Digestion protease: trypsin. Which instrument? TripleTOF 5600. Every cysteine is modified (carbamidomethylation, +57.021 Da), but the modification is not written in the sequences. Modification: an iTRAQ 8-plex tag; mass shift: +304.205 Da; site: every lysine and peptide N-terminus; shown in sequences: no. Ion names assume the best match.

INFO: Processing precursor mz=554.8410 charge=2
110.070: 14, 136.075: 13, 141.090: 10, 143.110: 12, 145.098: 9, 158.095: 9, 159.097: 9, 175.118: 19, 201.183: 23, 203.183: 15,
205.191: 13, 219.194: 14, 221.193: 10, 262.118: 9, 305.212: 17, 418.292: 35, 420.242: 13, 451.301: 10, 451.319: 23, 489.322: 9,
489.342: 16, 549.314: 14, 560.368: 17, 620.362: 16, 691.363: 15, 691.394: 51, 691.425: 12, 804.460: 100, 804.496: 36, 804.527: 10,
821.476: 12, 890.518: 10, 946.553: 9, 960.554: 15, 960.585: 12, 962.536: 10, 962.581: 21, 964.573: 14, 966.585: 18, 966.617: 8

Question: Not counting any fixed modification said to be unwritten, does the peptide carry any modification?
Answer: No.

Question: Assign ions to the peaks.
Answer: y1 at 175.118, y4 at 549.314, y5 at 620.362, y6 at 691.394, b1 at 418.292, b2 at 489.342, b3 at 560.368, b5 at 821.476, y1-NH3 at 158.095, b5-NH3 at 804.460, FN internal at 262.118, cleaved tag at 305.212

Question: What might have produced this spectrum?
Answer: IAAFNIR - high, 98%

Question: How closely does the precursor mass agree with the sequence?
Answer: -3.0 ppm, based on a calculated m/z of 554.8426.

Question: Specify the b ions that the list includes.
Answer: b1, b2, b3 and b5.

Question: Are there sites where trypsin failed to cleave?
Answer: No, none.